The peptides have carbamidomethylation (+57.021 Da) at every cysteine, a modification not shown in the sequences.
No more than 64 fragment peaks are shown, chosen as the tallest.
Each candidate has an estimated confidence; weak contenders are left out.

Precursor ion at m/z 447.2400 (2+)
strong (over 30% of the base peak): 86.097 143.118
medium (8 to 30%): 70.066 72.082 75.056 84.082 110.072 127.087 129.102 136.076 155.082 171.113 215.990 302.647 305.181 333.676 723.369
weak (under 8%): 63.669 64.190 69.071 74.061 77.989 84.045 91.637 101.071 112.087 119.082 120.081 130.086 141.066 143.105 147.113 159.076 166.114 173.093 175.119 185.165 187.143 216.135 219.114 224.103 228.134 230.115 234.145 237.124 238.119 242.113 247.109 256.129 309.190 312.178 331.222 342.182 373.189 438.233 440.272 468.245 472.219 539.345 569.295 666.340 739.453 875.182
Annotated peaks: 147.113 y1; 234.145 y2; 305.181 y3; 468.245 y4; 569.295 y5; 666.340 y6; 333.676 y6 2+; 723.369 y7; 171.113 b2; 228.134 b3; 129.102 y1-H2O; 130.086 y1-NH3; 216.135 y2-H2O; 143.118 a2; 438.233 precursor-H2O 2+; 127.087 int. GP-CO; 141.066 int. AS-H2O; 155.082 int. GP; 159.076 int. AS; 238.119 int. GPT-H2O; 256.129 int. GPT; 70.066 immonium P; 74.061 immonium T; 84.082 immonium K-NH3; 86.097 immonium L/I; 136.076 immonium Y
Top candidate: GIGPTYASK (99%)
Modified residues: none
Calculated mass: 892.4654 Da
Intensity explained: 69%
Backbone bonds with an ion: 7 of 8
Protein's organism: Echinococcus multilocularis
Observed mass: 892.465 Da
Order not fixed by the main ion series: G1-I2

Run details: The sample originates from Echinococcus multilocularis. Recorded for this sample: material: metacestode vesicle tissue; method: nanoLC C18, Q Exactive, data-dependent label-free. Protein digestion was performed with trypsin. Fragmentation by HCD.